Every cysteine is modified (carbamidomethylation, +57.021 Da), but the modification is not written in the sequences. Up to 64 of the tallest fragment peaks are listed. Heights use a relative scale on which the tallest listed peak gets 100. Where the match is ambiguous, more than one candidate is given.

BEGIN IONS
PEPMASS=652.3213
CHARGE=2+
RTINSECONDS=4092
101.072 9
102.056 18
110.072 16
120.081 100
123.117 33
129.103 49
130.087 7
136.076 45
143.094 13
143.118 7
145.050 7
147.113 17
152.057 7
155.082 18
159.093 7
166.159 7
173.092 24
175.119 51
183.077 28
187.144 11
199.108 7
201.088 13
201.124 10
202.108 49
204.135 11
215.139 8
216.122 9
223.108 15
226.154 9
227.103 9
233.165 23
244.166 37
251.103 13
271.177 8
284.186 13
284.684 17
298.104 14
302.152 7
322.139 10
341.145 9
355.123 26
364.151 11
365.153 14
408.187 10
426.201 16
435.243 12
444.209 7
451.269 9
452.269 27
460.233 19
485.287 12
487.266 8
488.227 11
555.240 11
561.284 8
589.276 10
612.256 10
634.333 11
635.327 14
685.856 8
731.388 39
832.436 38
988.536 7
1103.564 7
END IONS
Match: EADGVTPFGWPK
Probability: 99%
Mods: none
Formula: C61H86N14O18
Calculated monoisotopic mass: 1302.6245 Da
Share of listed intensity explained: 44%
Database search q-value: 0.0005
Precursor neutral mass: 1302.628 Da
Cleavage: one end was not made by the enzyme
Fragment matches: a1 (102.06) | imm F (120.08) | y1-H2O (129.10) | y1-NH3 (130.09) | y1 (147.11) | imm W (159.09) | a2 (173.09) | b2-H2O (183.08) | b2 (201.09) | y2-H2O (226.15) | y2 (244.17) | b3-H2O (298.10) | int. PFG (302.15) | b4-H2O (355.12) | y4 (487.27) | int. PFGW (488.23) | b6-H2O (555.24) | y5 (634.33) | y6 (731.39) | y7 (832.44) | y9 (988.54) | y10 (1103.56)

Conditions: Sample: Ectocarpus siliculosus. Experimental condition: strain: Ec32; material: histones from isolated nuclei; extract: acid-extracted histones, SDS-PAGE gel band, protease digest. Cleaved with trypsin. Instrument: Q Exactive HF-X, HCD.